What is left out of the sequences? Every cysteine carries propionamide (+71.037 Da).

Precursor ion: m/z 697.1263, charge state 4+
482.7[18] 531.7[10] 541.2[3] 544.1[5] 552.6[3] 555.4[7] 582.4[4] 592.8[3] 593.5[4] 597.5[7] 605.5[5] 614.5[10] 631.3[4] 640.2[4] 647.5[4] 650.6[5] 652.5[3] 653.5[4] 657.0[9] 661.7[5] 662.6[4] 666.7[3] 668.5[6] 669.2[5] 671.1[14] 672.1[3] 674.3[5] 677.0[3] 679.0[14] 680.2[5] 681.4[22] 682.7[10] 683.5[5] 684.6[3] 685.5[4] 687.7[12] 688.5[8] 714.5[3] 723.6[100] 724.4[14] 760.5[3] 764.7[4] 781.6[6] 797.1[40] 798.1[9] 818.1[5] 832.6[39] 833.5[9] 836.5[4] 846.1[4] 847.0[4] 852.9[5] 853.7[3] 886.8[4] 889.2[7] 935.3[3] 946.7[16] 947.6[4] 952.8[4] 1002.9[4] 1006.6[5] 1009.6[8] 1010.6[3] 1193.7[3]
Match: KTPDLIILDIAM(ox)PGM(ox)DGSEVAGILRK (90%)
Formula: C121H209N31O39S2; Monoisotopic mass: 2784.4765 Da; Bond coverage: 8 of 25; Observed mass: 2784.476 Da
Fragment annotation:
mz,ion
482.7,y14+++
531.7,y15+++
555.4,b5
668.5,b6
671.1,b12++
723.6,y14++
781.6,b7
797.1,y15++
832.6,y16++
889.2,y17++
946.7,y18++
1009.6,b9
1010.6,b9 isotope
1193.7,b11

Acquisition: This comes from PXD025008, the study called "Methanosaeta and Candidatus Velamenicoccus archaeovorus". Conditions of this sample: run type: fraction series; organism: Methanosaeta and Candidatus Velamenicoccus archaeovorus (enrichment culture); material: cells; medium: methanogenic medium with limonene as carbon source; extract: 10 000 S pellet (10kS cells); fraction: gel slice 10. Digested with trypsin. Note that the data were acquired on LTQ Orbitrap Velos with CID fragmentation. Fragment tolerance: 0.5 m/z.